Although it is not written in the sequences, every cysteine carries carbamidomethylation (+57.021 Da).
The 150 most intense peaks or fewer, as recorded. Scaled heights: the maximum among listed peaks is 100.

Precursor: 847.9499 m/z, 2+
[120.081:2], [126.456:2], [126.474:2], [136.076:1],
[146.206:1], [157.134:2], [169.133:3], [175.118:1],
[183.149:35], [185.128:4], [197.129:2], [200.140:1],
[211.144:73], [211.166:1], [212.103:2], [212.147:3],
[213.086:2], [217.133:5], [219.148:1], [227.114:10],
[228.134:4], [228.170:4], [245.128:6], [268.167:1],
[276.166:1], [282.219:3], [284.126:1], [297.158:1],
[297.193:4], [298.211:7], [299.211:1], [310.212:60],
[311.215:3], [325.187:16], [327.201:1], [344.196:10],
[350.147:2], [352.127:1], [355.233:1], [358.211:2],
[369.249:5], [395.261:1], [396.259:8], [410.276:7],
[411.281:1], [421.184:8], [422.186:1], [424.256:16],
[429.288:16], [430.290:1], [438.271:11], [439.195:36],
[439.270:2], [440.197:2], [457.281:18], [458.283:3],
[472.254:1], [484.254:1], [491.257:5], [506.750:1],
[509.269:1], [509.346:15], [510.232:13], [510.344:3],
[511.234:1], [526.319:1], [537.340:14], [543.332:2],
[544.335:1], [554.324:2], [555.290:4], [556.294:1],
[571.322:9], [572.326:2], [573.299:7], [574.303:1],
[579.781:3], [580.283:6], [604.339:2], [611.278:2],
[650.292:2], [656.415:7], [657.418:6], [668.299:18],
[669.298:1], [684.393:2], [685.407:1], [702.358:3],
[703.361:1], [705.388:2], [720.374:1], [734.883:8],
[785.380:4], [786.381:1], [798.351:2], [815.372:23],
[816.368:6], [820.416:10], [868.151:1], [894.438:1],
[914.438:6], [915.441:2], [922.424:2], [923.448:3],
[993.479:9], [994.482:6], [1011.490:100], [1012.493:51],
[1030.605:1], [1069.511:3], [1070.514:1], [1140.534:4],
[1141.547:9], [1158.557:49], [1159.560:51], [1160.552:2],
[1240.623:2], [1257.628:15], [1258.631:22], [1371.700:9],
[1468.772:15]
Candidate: GGIPLVFPVFGTAPDHA (prob. 99%)
Modified residues: none; Calculated mass: 1693.8828 Da; Bond coverage: 12 of 16; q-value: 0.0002; Source protein: Glucose-6-phosphate 1-epimerase (SMACR_04833, A0A8S8ZRA4); Taxon: Sordaria macrospora; Specificity: one end was not made by the enzyme; Residues whose order the peaks leave open: G1-I3, P14-D15, H16-A17
Ions assigned:
120.081  Imm-F
169.133  internal PV-CO
183.149  internal IP-CO
197.129  internal PV
200.140  a3
211.144  internal IP
212.147  internal IP 13C
213.086  internal PD
217.133  internal FP-CO
227.114  y2
228.134  b3
245.128  internal FP
268.167  internal GIP
284.126  internal APD
297.193  a4
310.212  internal PLV
311.215  internal PLV 13C
325.187  b4
344.196  internal VFP
350.147  internal PDH
410.276  a5
411.281  a5 13C
421.184  y4-H2O
422.186  y4-H2O 13C
438.271  b5
439.195  y4
440.197  y4 13C
457.281  internal PLVF
458.283  internal PLVF 13C
509.346  a6
510.232  y5
511.234  y5 13C
537.340  b6
579.781  y11^2
611.278  y6
650.292  y7-H2O
668.299  y7
669.298  y7 13C
815.372  y8
816.368  y8 13C
914.438  y9
915.441  y9 13C
993.479  y10-H2O
994.482  y10-H2O 13C
1011.490  y10
1012.493  y10 13C
1158.557  y11
1159.560  y11 13C
1257.628  y12
1258.631  y12 13C
1468.772  b15

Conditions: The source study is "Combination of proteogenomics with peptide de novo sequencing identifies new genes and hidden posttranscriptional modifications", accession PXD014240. The sample is from Sordaria macrospora. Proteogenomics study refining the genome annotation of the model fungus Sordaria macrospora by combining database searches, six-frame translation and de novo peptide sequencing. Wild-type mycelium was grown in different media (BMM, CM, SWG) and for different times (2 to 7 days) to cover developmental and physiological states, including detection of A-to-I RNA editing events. Sample conditions: strain: R19027 (wild type); genotype: wild type; genome: PRJNA391581; material: mycelium; time: 7 days; medium: BMM liquid medium; method: trypsin digestion, pH 8. The proteins had been digested by trypsin.